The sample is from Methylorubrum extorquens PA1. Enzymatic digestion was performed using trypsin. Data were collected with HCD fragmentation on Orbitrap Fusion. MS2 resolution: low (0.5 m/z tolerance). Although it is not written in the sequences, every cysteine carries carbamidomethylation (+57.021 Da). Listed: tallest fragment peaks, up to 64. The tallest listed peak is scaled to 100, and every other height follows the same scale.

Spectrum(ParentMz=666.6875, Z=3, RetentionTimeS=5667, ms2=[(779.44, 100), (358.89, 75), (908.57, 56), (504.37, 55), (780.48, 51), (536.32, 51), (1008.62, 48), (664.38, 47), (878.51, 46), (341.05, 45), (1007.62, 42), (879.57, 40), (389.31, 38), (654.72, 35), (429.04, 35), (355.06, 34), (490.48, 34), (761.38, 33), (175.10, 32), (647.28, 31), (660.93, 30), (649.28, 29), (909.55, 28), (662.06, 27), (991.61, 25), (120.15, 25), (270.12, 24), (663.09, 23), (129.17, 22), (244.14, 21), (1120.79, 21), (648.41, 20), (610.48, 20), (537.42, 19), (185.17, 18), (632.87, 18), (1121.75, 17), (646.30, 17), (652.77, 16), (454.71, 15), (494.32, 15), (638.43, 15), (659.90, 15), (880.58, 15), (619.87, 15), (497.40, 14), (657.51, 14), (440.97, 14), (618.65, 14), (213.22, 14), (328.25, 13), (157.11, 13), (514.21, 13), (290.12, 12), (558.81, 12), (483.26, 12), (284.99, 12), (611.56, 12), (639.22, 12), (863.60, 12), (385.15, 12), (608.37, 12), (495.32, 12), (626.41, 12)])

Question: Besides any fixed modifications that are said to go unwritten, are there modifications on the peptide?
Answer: None to report.

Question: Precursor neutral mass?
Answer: 1997.041 Da = 3 × (m/z − 1.00728).

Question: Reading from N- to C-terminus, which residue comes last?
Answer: R, that is, arginine.

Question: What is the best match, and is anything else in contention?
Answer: NELHPGLFVLVDQFVDR - confident, 99%

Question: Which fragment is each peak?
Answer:
779.44 → y6+
908.57 → b8+
504.37 → b9++
780.48 → y6+ 13C
536.32 → y4+
664.38 → y5+
878.51 → y7+
1007.62 → b9+
389.31 → y3+
761.38 → b7+
175.10 → y1+
660.93 → p-H2O+++
909.55 → b8+ 13C
991.61 → y8+
120.15 → F immonium
244.14 → b2+
1120.79 → b10+
610.48 → b11++ or y10-H2O++
537.42 → y4+ 13C
1121.75 → b10+ 13C
454.71 → b8++
494.32 → b4+
290.12 → y2+